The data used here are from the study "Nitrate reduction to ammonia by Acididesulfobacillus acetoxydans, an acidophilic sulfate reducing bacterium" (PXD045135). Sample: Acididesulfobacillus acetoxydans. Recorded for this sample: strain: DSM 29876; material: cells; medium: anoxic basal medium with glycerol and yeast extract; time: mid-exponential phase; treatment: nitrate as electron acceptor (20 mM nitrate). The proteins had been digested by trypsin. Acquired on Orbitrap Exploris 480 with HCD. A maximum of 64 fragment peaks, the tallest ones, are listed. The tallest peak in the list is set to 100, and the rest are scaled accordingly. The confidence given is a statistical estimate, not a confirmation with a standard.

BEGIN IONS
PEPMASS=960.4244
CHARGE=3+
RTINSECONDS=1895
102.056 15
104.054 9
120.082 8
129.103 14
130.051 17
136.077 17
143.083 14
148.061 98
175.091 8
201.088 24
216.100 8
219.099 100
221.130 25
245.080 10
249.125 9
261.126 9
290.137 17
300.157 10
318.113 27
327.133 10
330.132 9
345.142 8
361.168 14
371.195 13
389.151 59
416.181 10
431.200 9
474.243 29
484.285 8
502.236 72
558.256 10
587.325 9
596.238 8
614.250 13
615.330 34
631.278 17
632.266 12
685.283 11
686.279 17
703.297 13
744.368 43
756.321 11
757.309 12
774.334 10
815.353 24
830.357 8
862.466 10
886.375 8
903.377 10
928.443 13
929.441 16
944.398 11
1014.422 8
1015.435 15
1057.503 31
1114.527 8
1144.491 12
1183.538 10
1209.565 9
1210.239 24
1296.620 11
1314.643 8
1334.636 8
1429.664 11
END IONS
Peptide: MADAILEGQQGSLDEAEEASENTEAAAE (prob. 90%)
Modifications: none; Precursor error: +7.5 ppm; Bonds covered: 12 of 27; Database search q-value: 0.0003; Protein match: Small ribosomal subunit protein uS2 (rpsB, A0A8S0Y3Y4); Position in protein: 217-244; Organism: Acididesulfobacillus acetoxydans; Order not shown by the fragments: M1-D3, L6-E7, G8-Q9, S12-L13, E15-A25
Matched peaks:
  102.056 Imm-E
  104.054 Imm-M
  130.051 y1-18
  143.083 int. AA
  148.061 y1
  175.091 a2
  201.088 y2-18
  216.100 int. NT
  219.099 y2
  245.080 int. DE
  290.137 y3
  300.157 int. DAI
  318.113 b3
  327.133 int. ENT-18
  330.132 int. EAE
  345.142 int. ENT
  371.195 int. ADAI
  389.151 b4
  416.181 int. NTEA
  474.243 a5
  502.236 b5
  744.368 b7
  903.377 y9-18
  929.441 b9
  1057.503 b10
  1114.527 b11
  1183.538 b12-18
  1296.620 b13-18
  1314.643 b13
  1429.664 b14